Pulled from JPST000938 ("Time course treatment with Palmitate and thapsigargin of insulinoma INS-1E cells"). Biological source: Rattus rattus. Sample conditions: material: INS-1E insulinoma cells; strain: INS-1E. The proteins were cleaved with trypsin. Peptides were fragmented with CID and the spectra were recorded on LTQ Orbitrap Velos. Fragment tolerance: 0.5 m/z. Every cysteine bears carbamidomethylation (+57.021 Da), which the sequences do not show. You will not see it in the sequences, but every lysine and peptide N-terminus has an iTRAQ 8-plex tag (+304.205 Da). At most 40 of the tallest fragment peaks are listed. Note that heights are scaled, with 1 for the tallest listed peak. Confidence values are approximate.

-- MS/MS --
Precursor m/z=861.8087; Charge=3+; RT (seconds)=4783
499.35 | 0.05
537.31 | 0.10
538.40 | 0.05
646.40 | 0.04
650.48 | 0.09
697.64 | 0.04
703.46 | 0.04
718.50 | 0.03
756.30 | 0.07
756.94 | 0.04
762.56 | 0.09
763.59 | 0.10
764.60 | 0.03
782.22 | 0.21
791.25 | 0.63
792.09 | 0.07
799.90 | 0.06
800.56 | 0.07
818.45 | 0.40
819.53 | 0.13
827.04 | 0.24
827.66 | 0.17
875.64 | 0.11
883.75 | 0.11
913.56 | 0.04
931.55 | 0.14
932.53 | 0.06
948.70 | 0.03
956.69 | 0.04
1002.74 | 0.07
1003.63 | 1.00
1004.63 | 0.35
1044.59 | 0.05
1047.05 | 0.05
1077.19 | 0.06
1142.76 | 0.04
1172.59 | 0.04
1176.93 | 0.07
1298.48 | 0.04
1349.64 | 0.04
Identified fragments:
499.35 y5
646.40 y6
697.64 b10-H2O++
703.46 y7
762.56 b4
782.22 y15-H2O++
791.25 y15++
818.45 y8
819.53 y8 13C
827.04 b12++
875.64 b5
883.75 b13++
913.56 y9-H2O
931.55 y9
932.53 y9 13C
1002.74 y19-H2O++
1003.63 b6
1004.63 b6 13C
1044.59 y10
1172.59 y11
1176.93 b19++
Call: EQSLLQPPTLQLLN[Deamidated]GM[Oxidation]GPLGR
Reliability: 0.95
Mods: deamidation on N14 and oxidation on M16 | Precursor mass error: -0.1 ppm | Intensity explained: 76% | Backbone bonds with an ion: 11 of 20 | Precursor neutral mass: 2582.404 Da | Stretches of unproven order: E1-L4, P7-L10, G17-L19, G20-R21